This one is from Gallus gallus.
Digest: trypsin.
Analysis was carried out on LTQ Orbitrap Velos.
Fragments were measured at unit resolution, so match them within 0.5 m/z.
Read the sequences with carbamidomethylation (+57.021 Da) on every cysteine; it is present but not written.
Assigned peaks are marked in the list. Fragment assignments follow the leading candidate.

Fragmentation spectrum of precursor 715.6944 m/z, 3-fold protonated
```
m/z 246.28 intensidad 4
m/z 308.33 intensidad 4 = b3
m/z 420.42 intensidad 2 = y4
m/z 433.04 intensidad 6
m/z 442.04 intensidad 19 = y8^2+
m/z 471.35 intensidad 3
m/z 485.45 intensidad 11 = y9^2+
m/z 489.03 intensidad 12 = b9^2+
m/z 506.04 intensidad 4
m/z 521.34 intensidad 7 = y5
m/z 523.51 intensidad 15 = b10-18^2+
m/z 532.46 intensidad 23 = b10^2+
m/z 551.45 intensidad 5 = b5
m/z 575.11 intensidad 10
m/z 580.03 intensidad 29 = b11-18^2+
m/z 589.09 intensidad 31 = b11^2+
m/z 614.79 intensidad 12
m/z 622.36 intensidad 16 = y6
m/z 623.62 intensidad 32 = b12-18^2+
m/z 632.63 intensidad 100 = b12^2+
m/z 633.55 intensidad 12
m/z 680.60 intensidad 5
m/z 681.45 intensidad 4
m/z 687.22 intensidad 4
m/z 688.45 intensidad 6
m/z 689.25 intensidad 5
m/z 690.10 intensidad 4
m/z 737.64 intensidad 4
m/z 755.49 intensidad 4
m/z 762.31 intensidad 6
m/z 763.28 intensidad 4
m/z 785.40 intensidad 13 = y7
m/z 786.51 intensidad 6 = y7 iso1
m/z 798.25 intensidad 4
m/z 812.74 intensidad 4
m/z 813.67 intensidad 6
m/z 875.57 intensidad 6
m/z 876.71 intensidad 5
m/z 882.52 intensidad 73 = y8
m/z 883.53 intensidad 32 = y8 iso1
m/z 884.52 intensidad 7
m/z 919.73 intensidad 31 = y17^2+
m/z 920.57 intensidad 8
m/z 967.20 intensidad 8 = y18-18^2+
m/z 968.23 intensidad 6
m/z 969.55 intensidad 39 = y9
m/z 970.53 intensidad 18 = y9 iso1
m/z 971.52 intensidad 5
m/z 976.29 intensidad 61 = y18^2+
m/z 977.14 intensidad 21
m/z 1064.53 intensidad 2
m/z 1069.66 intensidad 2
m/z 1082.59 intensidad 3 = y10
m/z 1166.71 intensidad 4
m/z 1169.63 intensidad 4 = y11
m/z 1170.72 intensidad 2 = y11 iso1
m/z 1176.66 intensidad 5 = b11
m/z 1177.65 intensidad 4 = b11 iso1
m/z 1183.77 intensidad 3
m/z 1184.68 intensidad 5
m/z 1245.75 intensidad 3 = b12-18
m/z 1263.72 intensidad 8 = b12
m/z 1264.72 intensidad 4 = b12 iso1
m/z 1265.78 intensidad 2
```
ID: GHLSRPEAQSLSPYTTSASR, probability 99%
Chemical formula: C90H145N29O32 | Calculated mass: 2144.0610 Da | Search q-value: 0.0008 | Source protein: Metastasis associated 1 family member 2 (MTA2, A0A8V0XCH4) | Location: 424-443 | Organism: Gallus gallus | Residues whose order the peaks leave open: G1-H2, S4-R5, P6-Q9, S17-R20